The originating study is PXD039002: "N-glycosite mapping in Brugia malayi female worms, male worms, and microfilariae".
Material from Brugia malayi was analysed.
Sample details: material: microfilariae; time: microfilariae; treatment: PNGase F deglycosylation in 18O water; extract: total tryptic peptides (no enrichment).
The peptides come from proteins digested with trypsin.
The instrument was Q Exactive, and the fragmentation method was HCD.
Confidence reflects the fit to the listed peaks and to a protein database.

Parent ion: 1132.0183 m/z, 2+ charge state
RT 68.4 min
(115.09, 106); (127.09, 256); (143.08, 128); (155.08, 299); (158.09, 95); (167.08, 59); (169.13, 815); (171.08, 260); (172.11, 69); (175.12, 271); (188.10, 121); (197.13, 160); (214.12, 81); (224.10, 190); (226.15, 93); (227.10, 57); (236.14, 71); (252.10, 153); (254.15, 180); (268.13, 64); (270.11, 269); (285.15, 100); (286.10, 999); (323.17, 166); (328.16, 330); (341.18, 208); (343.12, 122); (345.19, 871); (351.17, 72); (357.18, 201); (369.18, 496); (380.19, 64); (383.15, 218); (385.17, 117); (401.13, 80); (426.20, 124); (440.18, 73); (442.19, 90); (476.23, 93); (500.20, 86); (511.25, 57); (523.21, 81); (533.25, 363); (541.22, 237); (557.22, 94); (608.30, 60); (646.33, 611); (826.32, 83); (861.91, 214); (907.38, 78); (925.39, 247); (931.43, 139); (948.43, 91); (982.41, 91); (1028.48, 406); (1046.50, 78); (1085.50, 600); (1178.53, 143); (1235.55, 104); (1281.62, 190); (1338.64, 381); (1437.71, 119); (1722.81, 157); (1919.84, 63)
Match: DGPVGDP[Oxidation]GDVGPVGPP[Oxidation]GDIGMP[Oxidation]GR (confidence 70%)
Precursor neutral mass: 2262.022 Da
Fragment annotation:
y1: 175.12
y3: 345.19
y4: 476.23
y5: 533.25
y6: 646.33
y9: 931.43
y10: 1028.48
y11: 1085.50
y13: 1281.62
y14: 1338.64
y15: 1437.71
y18: 1722.81
y18++: 861.91
b3: 270.11
b4: 369.18
b5: 426.20
b6: 541.22
b9: 826.32
b10: 925.39
b11: 982.41
b13: 1178.53
b14: 1235.55
y1-NH3: 158.09
y3-NH3: 328.16
b3-H2O: 252.10
b4-H2O: 351.17
b6-H2O: 523.21
b10-H2O: 907.38
a4: 341.18
int GP-CO: 127.09
int P[Oxidation]G-CO: 143.08
int GP: 155.08
int PV-CO: 169.13
int P[Oxidation]G: 171.08
int PV: 197.13
int GPV: 254.15
int GPP[Oxidation]: 268.13
int GDP[Oxidation]: 286.10
int GDP[Oxidation]G: 343.12
int PP[Oxidation]GD: 383.15
int VGDP[Oxidation]: 385.17
int DP[Oxidation]GD: 401.13
int P[Oxidation]GDVG: 442.19